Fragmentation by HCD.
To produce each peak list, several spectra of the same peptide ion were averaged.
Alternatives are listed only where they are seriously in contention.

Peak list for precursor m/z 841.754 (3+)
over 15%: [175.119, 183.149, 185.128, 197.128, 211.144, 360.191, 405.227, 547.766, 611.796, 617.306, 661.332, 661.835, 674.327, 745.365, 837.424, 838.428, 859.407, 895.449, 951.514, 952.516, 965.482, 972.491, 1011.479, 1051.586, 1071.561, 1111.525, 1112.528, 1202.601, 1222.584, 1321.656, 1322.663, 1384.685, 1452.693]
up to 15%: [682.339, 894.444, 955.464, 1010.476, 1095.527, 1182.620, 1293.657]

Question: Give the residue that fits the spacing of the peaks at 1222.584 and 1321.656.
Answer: It works out to 99.072, which fits valine (V) (residue mass 99.068).

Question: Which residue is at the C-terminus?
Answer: That is arginine (R).

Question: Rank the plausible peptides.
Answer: ARDFLYAGAEAGVMVLNAGPDVMR
ID confidence: 99%
Could also be: n/a

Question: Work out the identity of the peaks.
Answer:
  175.119 y1
  405.227 y3
  547.766 b10^2+
  611.796 b12^2+
  617.306 y5
  661.332 b13^2+
  674.327 y6
  745.365 y7
  837.424 b7
  859.407 y8
  894.444 b8
  895.449 b8 isotope
  955.464 y9-NH3
  965.482 b9
  972.491 y9
  1071.561 y10
  1202.601 y11
  1222.584 b12
  1293.657 a13
  1321.656 b13
  1322.663 b13 isotope
  1452.693 b14

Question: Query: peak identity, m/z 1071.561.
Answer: The annotation at m/z 1071.561 is y10, which stands for the last 10 residues (VLNAGPDVMR), charge 1+.

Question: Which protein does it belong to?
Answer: Acetylornithine/succinyldiaminopimelate aminotransferase (argD, P18335), residues 354 to 377.

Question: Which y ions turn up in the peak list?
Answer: y1, y3, y5, y6, y7, y8, y9, y10 and y11.

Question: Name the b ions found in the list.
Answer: b7, b8, b9, b10, b12, b13 and b14.